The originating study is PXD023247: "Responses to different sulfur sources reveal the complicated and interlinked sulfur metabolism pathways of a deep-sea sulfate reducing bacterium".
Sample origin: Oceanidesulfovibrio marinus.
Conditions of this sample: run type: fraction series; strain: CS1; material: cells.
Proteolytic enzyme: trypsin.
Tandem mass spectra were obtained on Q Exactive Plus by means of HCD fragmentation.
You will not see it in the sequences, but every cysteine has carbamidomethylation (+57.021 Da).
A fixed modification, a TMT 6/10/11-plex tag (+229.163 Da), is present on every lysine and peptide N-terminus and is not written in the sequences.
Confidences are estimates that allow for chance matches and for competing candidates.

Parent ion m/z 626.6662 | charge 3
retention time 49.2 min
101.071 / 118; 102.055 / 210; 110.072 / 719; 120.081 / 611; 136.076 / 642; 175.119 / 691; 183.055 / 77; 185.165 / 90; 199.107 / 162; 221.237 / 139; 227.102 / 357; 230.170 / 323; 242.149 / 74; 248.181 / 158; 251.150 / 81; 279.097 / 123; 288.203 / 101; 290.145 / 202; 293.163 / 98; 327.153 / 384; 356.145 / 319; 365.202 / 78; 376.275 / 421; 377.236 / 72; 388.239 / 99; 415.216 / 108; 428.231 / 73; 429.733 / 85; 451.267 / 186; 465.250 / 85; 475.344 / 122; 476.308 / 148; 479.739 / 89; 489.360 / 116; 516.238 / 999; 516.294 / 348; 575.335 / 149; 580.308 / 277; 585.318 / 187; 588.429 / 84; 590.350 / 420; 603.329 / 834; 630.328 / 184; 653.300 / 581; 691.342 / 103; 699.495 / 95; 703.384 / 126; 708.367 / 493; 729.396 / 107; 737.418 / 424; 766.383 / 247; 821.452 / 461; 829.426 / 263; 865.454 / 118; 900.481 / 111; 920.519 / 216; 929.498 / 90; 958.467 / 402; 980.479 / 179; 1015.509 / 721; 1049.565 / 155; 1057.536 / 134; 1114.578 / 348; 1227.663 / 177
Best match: GTQSPEEVLQEYLR (confidence 0.99)
PTMs: only the fixed ones; Precursor mass error: +1.8 ppm; Bonds covered: 11 of 13; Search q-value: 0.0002; From protein: Ferric uptake regulation protein (DQK91_17445, A0A6P1ZFY4); Protein positions: 2-15; Taxon: Oceanidesulfovibrio marinus; Neutral mass: 1876.977 Da
Peak labels: 603.33: b_4, 175.12: y_1, 136.08: imm Y, 708.37: y_5, 821.45: y_6, 958.47: b_7, 516.29: b_3, 230.17: intact tag, 356.15: internal PEE, 580.31: y_4, 829.43: b_6, 920.52: y_7, 102.06: imm E, 585.32: b_4-H2O, 451.27: y_3, 1049.57: y_8, 575.34: a_4, 1057.54: b_8, 101.07: imm Q, 691.34: y_5-NH3, 288.20: y_2, 388.24: b_2
Probable second peptide in the scan: FVNFYDVIHPEDR (3+), giving 290.15: y_2, 476.31: b_2, 516.24: y_4, 590.35: b_3, 653.30: y_5, 737.42: b_4, 766.38: y_6, 865.45: y_7, 900.48: b_5, 980.48: y_8, 1015.51: b_6, 1114.58: b_7, 1227.66: b_8